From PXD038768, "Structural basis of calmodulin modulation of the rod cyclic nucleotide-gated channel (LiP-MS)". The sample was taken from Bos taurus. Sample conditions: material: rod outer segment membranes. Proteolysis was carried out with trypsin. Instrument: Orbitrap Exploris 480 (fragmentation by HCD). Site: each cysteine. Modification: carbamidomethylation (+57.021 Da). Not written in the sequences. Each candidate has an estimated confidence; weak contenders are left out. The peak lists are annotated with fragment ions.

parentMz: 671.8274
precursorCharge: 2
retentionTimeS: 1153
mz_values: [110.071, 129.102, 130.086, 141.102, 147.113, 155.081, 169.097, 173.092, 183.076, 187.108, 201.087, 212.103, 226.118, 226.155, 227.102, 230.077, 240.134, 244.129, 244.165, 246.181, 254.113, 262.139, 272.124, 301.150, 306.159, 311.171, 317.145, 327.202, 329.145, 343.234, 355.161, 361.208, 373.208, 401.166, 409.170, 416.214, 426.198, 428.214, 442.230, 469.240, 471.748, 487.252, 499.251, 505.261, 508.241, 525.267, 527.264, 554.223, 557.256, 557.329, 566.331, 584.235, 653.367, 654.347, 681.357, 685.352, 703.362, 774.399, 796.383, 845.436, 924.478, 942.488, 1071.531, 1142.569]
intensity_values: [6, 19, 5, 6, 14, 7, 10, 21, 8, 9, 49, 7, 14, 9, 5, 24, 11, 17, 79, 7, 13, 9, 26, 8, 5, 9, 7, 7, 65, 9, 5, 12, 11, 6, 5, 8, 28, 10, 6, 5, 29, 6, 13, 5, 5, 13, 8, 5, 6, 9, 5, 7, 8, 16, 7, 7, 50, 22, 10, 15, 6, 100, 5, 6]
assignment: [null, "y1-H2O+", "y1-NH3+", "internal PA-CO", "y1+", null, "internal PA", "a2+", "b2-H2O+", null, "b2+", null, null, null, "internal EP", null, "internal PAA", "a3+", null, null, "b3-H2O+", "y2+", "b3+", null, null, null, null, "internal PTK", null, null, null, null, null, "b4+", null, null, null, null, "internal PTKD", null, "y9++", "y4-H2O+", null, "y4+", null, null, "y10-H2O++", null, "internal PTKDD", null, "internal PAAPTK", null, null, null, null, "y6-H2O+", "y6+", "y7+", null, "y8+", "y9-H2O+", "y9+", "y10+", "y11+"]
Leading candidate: EAAEPAAPTKDDK, near certain, 99%
Monoisotopic mass: 1341.6412 Da
Mass error: -0.7 ppm
Share of listed intensity explained: 53%
Cleavages seen: 9 of 12
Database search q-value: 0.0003
Protein match: Brain acid soluble protein 1 (BASP1, P80724)
Residues: 129-141
Organism: Bos taurus
Peptide ends: one end was not made by the enzyme
Order not fixed by the main ion series: E1-A2, P8-T9, K10-D11